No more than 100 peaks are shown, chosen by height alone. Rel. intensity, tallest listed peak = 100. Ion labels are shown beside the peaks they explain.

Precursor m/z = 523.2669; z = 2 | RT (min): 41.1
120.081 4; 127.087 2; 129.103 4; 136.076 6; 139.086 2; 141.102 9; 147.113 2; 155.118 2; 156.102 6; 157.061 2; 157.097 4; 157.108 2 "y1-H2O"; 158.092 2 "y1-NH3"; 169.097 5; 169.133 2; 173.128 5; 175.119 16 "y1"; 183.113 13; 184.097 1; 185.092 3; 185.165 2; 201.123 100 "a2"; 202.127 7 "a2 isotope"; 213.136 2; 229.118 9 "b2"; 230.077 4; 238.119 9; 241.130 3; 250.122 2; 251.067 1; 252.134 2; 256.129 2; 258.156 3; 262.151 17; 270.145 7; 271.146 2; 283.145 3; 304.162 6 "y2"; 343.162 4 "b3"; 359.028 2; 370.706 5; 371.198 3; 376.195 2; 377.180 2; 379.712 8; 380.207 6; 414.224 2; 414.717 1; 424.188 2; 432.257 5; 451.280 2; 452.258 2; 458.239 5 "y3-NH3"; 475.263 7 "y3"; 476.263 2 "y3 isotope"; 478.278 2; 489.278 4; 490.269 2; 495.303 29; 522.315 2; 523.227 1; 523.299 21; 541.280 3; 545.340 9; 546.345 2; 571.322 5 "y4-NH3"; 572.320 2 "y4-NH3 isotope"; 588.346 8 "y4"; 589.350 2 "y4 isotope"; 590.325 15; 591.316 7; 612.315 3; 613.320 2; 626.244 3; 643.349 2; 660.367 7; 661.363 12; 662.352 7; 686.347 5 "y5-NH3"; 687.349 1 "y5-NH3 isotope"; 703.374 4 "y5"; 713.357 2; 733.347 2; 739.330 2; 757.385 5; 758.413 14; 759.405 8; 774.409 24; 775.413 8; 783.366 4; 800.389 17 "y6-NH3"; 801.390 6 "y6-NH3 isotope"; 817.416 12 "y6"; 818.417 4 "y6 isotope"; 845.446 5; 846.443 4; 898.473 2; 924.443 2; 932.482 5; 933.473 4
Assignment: DINDLK(carb)ER 90%
Molecular formula: C42H72N14O17
Order not shown by the fragments: D1-I2

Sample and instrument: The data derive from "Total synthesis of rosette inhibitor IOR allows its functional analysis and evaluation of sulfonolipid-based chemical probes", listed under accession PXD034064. Cleaved with trypsin.